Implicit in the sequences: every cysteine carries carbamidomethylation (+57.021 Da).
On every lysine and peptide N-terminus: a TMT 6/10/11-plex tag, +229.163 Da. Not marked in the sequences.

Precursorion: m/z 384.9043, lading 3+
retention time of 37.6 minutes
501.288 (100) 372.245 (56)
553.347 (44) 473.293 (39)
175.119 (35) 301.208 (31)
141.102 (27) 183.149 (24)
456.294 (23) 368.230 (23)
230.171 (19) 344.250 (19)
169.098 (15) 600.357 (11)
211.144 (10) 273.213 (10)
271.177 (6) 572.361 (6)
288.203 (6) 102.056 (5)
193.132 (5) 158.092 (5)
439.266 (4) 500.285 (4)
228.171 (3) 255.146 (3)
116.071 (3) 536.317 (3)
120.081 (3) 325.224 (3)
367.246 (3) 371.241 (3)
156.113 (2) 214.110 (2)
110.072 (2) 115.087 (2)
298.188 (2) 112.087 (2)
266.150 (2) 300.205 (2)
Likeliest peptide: AAEVPAPIR (firm, 99%)
Modified residues: only the fixed ones | Calculated monoisotopic mass: 1151.6865 Da | Taxon: Mus musculus | Neutral mass: 1151.691 Da
Peak assignments:
501.288 (100)(b3) 372.245 (56)(b2)
553.347 (44)(y5) 473.293 (39)(a3)
175.119 (35)(y1) 301.208 (31)(b1)
141.102 (27)(internal PA-CO) 183.149 (24)(internal PI-CO)
456.294 (23)(y4) 368.230 (23)(y3-NH3)
230.171 (19)(tag ion) 344.250 (19)(a2)
169.098 (15)(internal PA) 600.357 (11)(b4)
211.144 (10)(internal PI) 273.213 (10)(a1)
271.177 (6)(y2-NH3) 572.361 (6)(a4)
288.203 (6)(y2) 102.056 (5)(Imm-E)
193.132 (5)(y3^2) 158.092 (5)(y1-NH3)
439.266 (4)(y4-NH3) 500.285 (4)(unassigned)
228.171 (3)(unassigned) 255.146 (3)(unassigned)
116.071 (3)(unassigned) 536.317 (3)(y5-NH3)
120.081 (3)(unassigned) 325.224 (3)(unassigned)
367.246 (3)(y3-H2O) 371.241 (3)(unassigned)
156.113 (2)(unassigned) 214.110 (2)(unassigned)
110.072 (2)(unassigned) 115.087 (2)(unassigned)
298.188 (2)(unassigned) 112.087 (2)(Imm-R-NH3)
266.150 (2)(internal PAP) 300.205 (2)(unassigned)

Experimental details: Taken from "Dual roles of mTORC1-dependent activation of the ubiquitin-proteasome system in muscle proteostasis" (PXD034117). The material is from Mus musculus. Experimental condition: material: skeletal muscle. The proteins were cleaved with trypsin. These spectra were measured on Q Exactive HF.